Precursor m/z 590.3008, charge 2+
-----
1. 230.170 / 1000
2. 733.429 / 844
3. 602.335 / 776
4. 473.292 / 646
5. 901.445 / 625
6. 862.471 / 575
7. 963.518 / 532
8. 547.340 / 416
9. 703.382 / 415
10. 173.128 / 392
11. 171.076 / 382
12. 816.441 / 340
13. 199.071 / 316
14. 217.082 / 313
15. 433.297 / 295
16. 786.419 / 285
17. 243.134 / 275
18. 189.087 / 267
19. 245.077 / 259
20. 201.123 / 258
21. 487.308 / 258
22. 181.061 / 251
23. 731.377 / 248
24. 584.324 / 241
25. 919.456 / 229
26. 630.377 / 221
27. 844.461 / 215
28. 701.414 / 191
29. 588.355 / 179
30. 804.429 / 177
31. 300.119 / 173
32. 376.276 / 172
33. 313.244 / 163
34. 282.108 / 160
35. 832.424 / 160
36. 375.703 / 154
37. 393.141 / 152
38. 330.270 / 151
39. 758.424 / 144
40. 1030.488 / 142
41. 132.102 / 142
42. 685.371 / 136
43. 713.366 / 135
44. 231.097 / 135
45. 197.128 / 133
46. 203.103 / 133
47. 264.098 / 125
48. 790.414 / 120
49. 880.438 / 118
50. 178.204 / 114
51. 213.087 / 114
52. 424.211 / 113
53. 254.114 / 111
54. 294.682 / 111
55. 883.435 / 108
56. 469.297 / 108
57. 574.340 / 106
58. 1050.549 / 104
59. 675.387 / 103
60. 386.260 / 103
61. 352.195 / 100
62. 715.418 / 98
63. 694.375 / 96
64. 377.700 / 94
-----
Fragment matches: 132.102 (y1), 189.087 (a2), 199.071 (b2-H2O), 217.082 (b2), 230.170 (tag ion), 243.134 (y2-H2O), 300.119 (b3-H2O), 584.324 (internal EK(+229.16)D-H2O), 588.355 (internal TEK(+229.16)), 602.335 (internal EK(+229.16)D), 675.387 (internal STEK(+229.16)), 703.382 (internal TEK(+229.16)D), 715.418 (y4-H2O), 731.377 (internal EK(+229.16)DE), 733.429 (y4), 786.419 (b5-H2O), 804.429 (b5), 844.461 (y5-H2O), 862.471 (y5), 901.445 (b6-H2O), 919.456 (b6), 963.518 (y6), 1030.488 (b7-H2O), 1050.549 (y7)
Top hit: ESTEK(+229.16)DEL 99%
Mods: a TMT 6/10/11-plex tag on K5 | Formula: C46[13C]4H83N10[15N]O21 | Calculated mass: 1178.5870 Da | Matched intensity: 53% | Source protein: Endoplasmin (Hsp90b1, P08113) | Species: Mus musculus | Order not fixed by the main ion series: none

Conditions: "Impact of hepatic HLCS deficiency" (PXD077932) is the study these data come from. Taxonomy: Mus musculus. Study of how liver-specific loss of the biotin ligase Hlcs, which removes all biotin-dependent carboxylation, changes the liver proteome. Livers of 24 h fasted Hlcs floxed mice injected with eGFP (control) or iCre virus were pooled in one TMT 10-plex set and fractionated into 24 fractions. The sample: run type: fraction series; material: liver; genotype: Hlcs floxed; time: 24 h fasted; tmt mix: eGFP-injected control and iCre-injected Hlcs liver knockout; fraction: 9. enzyme=trypsin. MS instrument: Orbitrap Fusion Lumos | fragmentation: HCD.